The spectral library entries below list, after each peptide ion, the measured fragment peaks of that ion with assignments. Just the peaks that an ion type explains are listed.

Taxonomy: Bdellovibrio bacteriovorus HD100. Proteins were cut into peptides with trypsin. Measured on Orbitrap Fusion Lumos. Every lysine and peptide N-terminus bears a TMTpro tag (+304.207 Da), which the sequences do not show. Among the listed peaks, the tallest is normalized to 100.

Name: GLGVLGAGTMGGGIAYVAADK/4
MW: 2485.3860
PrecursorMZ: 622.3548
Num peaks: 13
136.075 27 Y immonium
305.214 16 cleaved tag
451.319 87 y1
532.341 38 b3
566.347 57 y2
631.409 100 b4
637.383 43 y3
708.422 50 y4
744.493 30 b5
801.518 22 b6
970.553 9 y6
1012.603 6 b9-H2O
1041.590 12 y7
Confidence: 99%

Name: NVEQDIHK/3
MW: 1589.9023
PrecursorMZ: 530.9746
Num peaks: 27
223.155 3 int(IH-CO)
244.093 9 int(QD)
251.150 5 int(IH)
294.693 86 y2 2+
305.214 19 cleaved tag
351.235 13 y3 2+
419.257 39 b1
451.319 91 y1
463.771 3 y5-H2O 2+
490.329 12 a2
518.325 47 b2
524.971 5 precursor-H2O 3+
570.800 4 b7 2+
588.378 65 y2
619.373 7 a3
647.367 42 b3
701.463 11 y3
775.426 8 b4
816.488 10 y4
873.429 6 b5-NH3
890.452 100 b5
927.515 3 y5-NH3
944.547 2 y5
975.540 5 a6
1003.537 17 b6
1073.590 5 y6
1140.586 3 b7
Confidence: 99%

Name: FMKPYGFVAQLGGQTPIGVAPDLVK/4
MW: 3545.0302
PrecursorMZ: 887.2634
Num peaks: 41
183.148 11 int(PI-CO)
211.143 5 int(PI)
213.086 15 int(PD)
268.164 16 int(PIG)
284.123 5 int(APD)
305.214 6 cleaved tag
326.170 15 int(PDL)
344.155 5 int(GGQT)
367.231 10 int(PIGV)
369.213 6 int(TPIG)
397.206 4 int(APDL)
438.277 26 y5 2+
451.319 70 y1
452.282 4 b1
473.797 10 y6 2+
508.315 23 b3 2+
550.387 35 y2
583.322 3 b2
638.374 9 b5 2+
656.910 6 y10 2+
663.470 24 y3
666.883 14 b6 2+
740.417 45 b7 2+
778.498 14 y4
789.951 52 b8 2+
825.469 51 b9 2+
875.551 100 y5
889.498 71 b10 2+
946.040 35 b11 2+
974.550 17 b12 2+
1003.065 12 b13 2+
1015.621 15 b3
1067.092 23 b14 2+
1102.675 9 y8
1108.611 7 b15-H2O 2+
1109.109 12 b15-NH3 2+
1117.614 25 b15 2+
1312.817 8 y10
1479.830 4 b7
1578.902 4 b8
1649.939 4 b9
Confidence: 99%

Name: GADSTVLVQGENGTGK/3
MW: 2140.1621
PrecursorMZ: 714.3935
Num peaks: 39
213.159 5 int(VL)
228.134 6 int(VQ)
285.155 3 int(VQG)
297.119 2 int(QGE-H2O)
305.214 5 cleaved tag
315.129 5 int(QGE)
324.703 3 y4-H2O 2+
381.724 3 y5-H2O 2+
433.273 5 b2
451.320 18 y1
508.341 61 y2
538.787 5 y8-H2O 2+
548.299 20 b3
609.388 21 y3
617.321 6 b4-H2O
635.331 10 b4
648.402 5 y4-H2O
666.410 36 y4
708.383 4 precursor-H2O 3+
718.368 49 b5-H2O
736.378 73 b5
762.442 3 y5-H2O
763.427 7 y5-NH3
780.452 24 y5
807.452 9 a6
817.437 14 b6-H2O
835.446 100 b6
891.487 2 y6-H2O
892.468 3 y6-NH3
909.494 6 y6
920.538 4 a7
948.530 62 b7
966.516 24 y7
1047.599 19 b8
1076.560 4 y8-H2O
1077.553 11 y8-NH3
1094.573 8 y8
1175.655 5 b9
1193.640 3 y9
Confidence: 99%

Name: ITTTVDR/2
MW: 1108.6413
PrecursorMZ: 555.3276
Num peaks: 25
175.119 100 y1
273.119 16 y2-NH3
290.145 4 y2
305.215 6 cleaved tag
316.150 3 int(TVD)
372.187 7 y3-NH3
389.213 6 y3
390.302 11 a1
418.298 29 b1
473.233 3 y4-NH3
490.261 8 y4
519.345 16 b2
546.321 13 precursor-H2O 2+
591.308 8 y5
602.382 9 b3-H2O
620.393 17 b3
675.331 3 y6-NH3
692.354 23 y6
693.448 3 a4
703.431 17 b4-H2O
721.441 29 b4
792.511 3 a5
802.496 5 b5-H2O
820.511 5 b5
935.531 34 b6
Confidence: 99%